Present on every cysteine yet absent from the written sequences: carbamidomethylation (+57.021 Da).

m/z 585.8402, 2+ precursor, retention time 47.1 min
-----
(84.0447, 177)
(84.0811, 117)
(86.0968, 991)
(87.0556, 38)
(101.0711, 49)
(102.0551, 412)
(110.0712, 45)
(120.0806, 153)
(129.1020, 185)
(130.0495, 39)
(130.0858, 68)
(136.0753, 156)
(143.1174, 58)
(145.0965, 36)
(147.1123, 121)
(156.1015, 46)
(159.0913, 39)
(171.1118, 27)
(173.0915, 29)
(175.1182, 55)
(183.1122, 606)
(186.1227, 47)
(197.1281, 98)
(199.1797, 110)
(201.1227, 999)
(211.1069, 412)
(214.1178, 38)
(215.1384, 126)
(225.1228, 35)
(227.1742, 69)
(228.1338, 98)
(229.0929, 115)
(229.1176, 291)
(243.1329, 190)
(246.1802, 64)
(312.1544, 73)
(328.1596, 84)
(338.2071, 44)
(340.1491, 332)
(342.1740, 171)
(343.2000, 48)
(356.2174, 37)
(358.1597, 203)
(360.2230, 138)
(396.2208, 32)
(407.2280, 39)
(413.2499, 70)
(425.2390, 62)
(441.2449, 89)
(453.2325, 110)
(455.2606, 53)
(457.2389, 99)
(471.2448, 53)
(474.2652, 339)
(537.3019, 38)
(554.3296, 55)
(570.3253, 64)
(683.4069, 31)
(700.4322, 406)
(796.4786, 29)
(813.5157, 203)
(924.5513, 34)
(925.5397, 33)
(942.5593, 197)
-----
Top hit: EVELILNNVK
Posterior probability: 99%
Formula: C52H91N13O17 | Precursor mass error: +0.2 ppm | Intensity explained: 80% | Bonds covered: 7 of 9 | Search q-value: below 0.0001 | Species: Phaeodactylum tricornutum | Observed mass: 1169.666 Da
Fragment matches: immonium E-H2O = 84.0447, immonium K-NH3 = 84.0811, immonium L/I = 86.0968, immonium N = 87.0556, a(1) = 102.0551, y(1)-H2O = 129.1020, y(1)-NH3 = 130.0858, y(1) = 147.1123, internal NV-CO = 186.1227, internal LI-CO = 199.1797, a(2) = 201.1227, b(2)-H2O = 211.1069, internal NV = 214.1178, internal EL-CO = 215.1384, internal EL-H2O = 225.1228, internal LI = 227.1742, internal LN = 228.1338, internal NN = 229.0929, b(2) = 229.1176, internal EL = 243.1329, y(2) = 246.1802, internal NNV = 328.1596, internal ELI-H2O = 338.2071, b(3)-H2O = 340.1491, internal LNN = 342.1740, y(3)-NH3 = 343.2000, internal ELI = 356.2174, b(3) = 358.1597, y(3) = 360.2230, internal LNNV = 441.2449, b(4)-H2O = 453.2325, internal ILNN = 455.2606, y(4)-NH3 = 457.2389, b(4) = 471.2448, y(4) = 474.2652, y(5)-NH3 = 570.3253, y(6)-NH3 = 683.4069, y(6) = 700.4322, y(7) = 813.5157, y(8)-H2O = 924.5513, y(8)-NH3 = 925.5397, y(8) = 942.5593

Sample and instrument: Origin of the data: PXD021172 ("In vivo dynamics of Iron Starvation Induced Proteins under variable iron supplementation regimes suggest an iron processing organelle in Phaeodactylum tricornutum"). The specimen is from Phaeodactylum tricornutum. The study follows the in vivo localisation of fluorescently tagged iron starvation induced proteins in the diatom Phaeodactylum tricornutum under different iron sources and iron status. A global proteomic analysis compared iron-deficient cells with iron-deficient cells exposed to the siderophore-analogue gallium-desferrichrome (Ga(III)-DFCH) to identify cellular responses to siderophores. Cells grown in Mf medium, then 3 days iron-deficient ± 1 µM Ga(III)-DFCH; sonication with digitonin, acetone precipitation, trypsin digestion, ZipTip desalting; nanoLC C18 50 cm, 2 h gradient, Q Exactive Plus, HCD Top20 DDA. Recorded for this sample: material: cells. Enzymatic digestion was performed using trypsin. Instrument | Q Exactive Plus.